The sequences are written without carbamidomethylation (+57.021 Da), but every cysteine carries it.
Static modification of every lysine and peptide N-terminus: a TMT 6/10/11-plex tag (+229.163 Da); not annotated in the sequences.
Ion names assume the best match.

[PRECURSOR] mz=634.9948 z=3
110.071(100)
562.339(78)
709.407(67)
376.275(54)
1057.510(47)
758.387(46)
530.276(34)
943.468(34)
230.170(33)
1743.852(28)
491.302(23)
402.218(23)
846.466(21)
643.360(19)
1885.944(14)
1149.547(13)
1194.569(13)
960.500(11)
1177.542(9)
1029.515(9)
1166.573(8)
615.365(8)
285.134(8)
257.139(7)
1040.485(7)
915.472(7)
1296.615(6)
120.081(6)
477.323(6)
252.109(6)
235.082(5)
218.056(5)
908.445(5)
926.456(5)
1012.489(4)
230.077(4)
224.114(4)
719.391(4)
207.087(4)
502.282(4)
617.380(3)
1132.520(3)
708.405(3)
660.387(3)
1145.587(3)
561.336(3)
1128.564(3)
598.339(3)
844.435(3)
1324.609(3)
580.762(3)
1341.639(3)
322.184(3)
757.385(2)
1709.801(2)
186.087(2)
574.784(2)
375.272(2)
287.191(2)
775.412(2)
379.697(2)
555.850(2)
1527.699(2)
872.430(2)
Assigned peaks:
376.275  y1 +K
491.302  y2 +D
562.339  y3 +A
709.407  y4 +F
846.466  y5 +H
960.500  y6 +N
1145.587  y8 +NA
287.191  b1 +G
402.218  b2 +D
530.276  b3 +Q
643.360  b4 +I
758.387  b5 +D
872.430  b6 +N
943.468  b7 +A
1057.510  b8 +N
1194.569  b9 +H
1341.639  b10 +F
1527.699  b12 +AD
1128.564  y8-NH3
1040.485  b8-NH3
1177.542  b9-NH3
1324.609  b10-NH3
502.282  a3
615.365  a4
844.435  a6
915.472  a7
1029.515  a8
1166.573  a9
186.087  internal NA
224.114  internal NH-CO
230.077  internal DN
252.109  internal NH
257.139  internal HF-CO
285.134  internal HF
110.071  immonium H
120.081  immonium F
230.170  tag ion
Sequence: GDQIDNANHFADK, probability 99%
PTMs: only the fixed ones
Calculated monoisotopic mass: 1901.9637 Da
Precursor error: -0.6 ppm
Cleavages seen: 12 of 12
From protein: UDP-N-acetylglucosamine--N-acetylmuramyl-(pentapeptide) pyrophosphoryl-undecaprenol N-acetylglucosamine transferase (murG, P65481)
Residues: 288-300
Species: Staphylococcus aureus
Neutral mass: 1901.963 Da
Order not fixed by the main ion series: none

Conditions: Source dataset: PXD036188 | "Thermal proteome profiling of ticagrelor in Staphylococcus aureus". Source species: Staphylococcus aureus. Sample conditions: tmt mix: ticagrelor doses and temperatures (2D thermal proteome profiling). The protease used was trypsin. The peptides were measured on Q Exactive.